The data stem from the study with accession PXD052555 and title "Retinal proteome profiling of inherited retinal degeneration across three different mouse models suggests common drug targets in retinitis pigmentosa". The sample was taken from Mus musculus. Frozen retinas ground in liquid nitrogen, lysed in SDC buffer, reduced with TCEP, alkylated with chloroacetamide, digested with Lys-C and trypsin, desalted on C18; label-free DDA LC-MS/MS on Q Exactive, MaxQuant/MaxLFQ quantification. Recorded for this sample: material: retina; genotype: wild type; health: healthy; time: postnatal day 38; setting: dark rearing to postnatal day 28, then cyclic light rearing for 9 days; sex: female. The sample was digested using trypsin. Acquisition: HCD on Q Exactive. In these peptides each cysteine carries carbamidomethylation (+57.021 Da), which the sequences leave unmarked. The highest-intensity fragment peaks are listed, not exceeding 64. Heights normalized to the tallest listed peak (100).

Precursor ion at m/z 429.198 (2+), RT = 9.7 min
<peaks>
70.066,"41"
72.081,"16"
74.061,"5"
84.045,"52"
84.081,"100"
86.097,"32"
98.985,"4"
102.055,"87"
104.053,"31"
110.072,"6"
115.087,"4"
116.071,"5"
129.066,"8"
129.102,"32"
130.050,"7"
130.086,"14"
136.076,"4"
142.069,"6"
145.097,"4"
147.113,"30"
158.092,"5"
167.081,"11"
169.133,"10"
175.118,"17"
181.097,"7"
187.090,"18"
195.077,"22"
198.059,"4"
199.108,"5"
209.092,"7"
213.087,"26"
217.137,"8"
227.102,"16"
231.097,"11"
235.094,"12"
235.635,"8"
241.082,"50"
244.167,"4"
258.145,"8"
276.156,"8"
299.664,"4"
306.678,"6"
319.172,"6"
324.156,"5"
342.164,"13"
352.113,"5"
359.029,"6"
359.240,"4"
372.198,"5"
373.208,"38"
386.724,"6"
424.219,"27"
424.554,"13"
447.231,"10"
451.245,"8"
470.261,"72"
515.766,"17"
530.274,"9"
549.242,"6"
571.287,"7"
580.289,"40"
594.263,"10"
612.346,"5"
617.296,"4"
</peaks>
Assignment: EEEPPEK - 0.95
Molecular formula: C36H56N8O16; Calculated monoisotopic mass: 856.3814 Da; Matched intensity: 52%; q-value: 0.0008; Measured neutral mass: 856.381 Da; Order not shown by the fragments: none
Annotation: imm K-NH3 (84.08); a1 (102.06); y4 (470.26); imm E-H2O (84.05); b2-H2O (241.08); imm P (70.07); y3 (373.21); y1-H2O (129.10); y1 (147.11); y1-NH3 (130.09); a2 (231.10); y2-H2O (258.15); y2 (276.16); y4^2+ (235.64); EPP internal (324.16)